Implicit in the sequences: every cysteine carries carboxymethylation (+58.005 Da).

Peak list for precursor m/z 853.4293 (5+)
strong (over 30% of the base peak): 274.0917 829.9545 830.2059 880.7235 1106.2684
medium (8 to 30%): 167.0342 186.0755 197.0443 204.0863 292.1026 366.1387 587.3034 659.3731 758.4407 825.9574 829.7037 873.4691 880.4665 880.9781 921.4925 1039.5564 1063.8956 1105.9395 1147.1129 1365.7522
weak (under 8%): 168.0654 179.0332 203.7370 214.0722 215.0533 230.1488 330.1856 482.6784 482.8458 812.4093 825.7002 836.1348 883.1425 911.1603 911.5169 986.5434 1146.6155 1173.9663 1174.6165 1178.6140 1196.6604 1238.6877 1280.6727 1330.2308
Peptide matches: unassigned
Measured neutral mass: 4262.110 Da

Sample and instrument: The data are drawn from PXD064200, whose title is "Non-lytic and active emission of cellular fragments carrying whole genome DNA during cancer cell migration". The sample under study is from Mus musculus. Protease used: trypsin. Which instrument? Orbitrap Fusion.